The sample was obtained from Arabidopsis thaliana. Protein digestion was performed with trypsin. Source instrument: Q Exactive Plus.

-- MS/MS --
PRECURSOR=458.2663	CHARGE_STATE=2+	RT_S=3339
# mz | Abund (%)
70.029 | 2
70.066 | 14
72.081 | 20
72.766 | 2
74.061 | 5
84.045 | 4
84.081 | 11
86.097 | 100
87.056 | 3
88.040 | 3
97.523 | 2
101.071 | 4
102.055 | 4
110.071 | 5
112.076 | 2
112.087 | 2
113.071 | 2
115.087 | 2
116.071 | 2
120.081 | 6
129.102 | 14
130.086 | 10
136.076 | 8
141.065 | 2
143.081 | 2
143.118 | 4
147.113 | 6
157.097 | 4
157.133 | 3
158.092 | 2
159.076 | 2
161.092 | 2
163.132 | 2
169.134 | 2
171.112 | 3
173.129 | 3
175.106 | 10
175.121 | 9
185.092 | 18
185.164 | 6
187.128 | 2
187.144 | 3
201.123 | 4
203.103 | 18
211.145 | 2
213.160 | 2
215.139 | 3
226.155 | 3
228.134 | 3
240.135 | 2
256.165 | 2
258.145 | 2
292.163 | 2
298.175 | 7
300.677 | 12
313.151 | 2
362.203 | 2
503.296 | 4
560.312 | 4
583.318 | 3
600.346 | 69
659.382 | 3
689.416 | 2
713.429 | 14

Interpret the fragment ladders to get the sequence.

At charge 2+, a precursor m/z of 458.2663 gives a neutral mass of 914.518 Da.

y series, read from the C-terminus, starting from water plus a proton (19.018):
y1 175.121: +156.103 = R
y? 503.296: +328.175 = an unresolved gap
y? 600.346: +97.050 = P
y? 713.429: +113.083 = L/I
Last y ion to whole peptide (MH+): 202.10 = a gap that fits A + M, or C + V, or T + T (order open)

These steps get as far as {202.10}LP{328.175}R, leaving the gaps open. Leu and Ile weigh the same, so both are written L.

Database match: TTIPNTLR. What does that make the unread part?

TT accounts for the 202.10 gap (calc. 202.095).
NTL accounts for the 328.175 gap (calc. 328.175).
Its calculated mass is 914.519 Da, and the precursor gives 914.518.

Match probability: 99%
Peak assignments: 175.12 [y1] | 503.30 [y4] | 600.35 [y5] | 300.68 [y5^2+] | 713.43 [y6] | 203.10 [b2] | 158.09 [y1-NH3] | 583.32 [y5-NH3] | 292.16 [y5-NH3^2+] | 185.09 [b2-H2O] | 298.18 [b3-H2O] | 74.06 [a1] | 175.11 [a2] | 187.14 [int(TI-CO)] | 211.15 [int(IP)] | 215.14 [int(TI)] | 313.15 [int(PNT)] | 70.07 [Imm-P] | 86.10 [Imm-L/I] | 87.06 [Imm-N] | 112.09 [Imm-R-NH3]